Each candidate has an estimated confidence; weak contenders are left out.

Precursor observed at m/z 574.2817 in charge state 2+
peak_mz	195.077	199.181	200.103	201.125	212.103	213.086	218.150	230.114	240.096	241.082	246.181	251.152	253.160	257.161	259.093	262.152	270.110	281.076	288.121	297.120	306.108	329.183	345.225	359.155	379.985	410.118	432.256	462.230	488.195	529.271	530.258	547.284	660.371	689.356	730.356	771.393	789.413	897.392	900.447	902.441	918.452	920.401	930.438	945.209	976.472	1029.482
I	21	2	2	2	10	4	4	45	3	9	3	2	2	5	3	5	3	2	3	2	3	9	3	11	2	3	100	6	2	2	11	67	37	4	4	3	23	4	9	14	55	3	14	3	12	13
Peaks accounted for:
345.225	y3+ +AVR
432.256	y4+ +S
547.284	y5+ +N(deam)
660.371	y6+ +I
789.413	y7+ +E
918.452	y8+ +E
230.114	b2+ +TQ
359.155	b3+ +E
488.195	b4+ +E
257.161	y2-NH3+
529.271	y5-H2O+
530.258	y5-NH3+
771.393	y7-H2O+
900.447	y8-H2O+
1029.482	y9-NH3+
212.103	b2-H2O+
213.086	b2-NH3+
241.082	int EE-H2O
259.093	int EE
Likeliest peptide: TQEEIN(deam)SAVR - 0.99
Molecular formula: C46H78N14O20
Calculated monoisotopic mass: 1146.5517 Da
Error: -2.5 ppm
Bond coverage: 6 of 9
Protein match: Uncharacterized protein (LMXM_19_1160, E9AS67)
Position in protein: 165-174
Observed mass: 1146.549 Da
Residues the ladder does not order: T1-Q2, A8-R10

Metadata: The sample analysed here came from Leishmania mexicana MHOM/GT/2001/U1103. Sample conditions: strain: MHOM/GT/2001/U1103 Cas9 T7; material: flagellar skeletons (axonemes) of promastigotes; genotype: parental (Cas9 T7); extract: detergent- and salt-insoluble flagellar skeleton fraction. Proteins were proteolysed with trypsin. Instrument = Q Exactive; fragmentation = HCD.